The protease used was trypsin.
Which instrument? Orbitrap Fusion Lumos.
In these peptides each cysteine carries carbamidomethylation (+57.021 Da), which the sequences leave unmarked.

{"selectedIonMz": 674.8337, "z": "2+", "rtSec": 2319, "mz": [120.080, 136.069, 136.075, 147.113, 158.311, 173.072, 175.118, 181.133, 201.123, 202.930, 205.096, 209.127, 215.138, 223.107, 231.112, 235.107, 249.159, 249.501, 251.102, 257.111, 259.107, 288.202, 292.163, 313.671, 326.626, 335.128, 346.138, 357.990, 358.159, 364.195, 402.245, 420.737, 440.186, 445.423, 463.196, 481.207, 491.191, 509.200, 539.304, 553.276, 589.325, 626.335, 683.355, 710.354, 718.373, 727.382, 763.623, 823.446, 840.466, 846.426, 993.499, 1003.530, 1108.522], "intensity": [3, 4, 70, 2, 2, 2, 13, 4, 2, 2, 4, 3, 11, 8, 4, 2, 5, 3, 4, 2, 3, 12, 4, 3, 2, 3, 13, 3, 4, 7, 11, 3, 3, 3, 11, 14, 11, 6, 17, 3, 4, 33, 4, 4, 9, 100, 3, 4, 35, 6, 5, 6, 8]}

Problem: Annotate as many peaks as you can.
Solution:
120.080: imm(F)
136.075: imm(Y)
175.118: y1
215.138: int. IT
223.107: int. SY-CO
231.112: a2
235.107: int. FS
251.102: int. SY
259.107: b2
288.202: y2
313.671: y5++
346.138: b3
364.195: y6++
402.245: y3
420.737: y7++
440.186: int. TSHN
481.207: a4
491.191: b4-H2O
509.200: b4
539.304: y4
626.335: y5
710.354: y6-NH3
727.382: y6
823.446: y7-NH3
840.466: y7
1003.530: y8

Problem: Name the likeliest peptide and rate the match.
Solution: [Gln->pyro-Glu]-QFSYITSHNLR
Assignment confidence: secure, 99%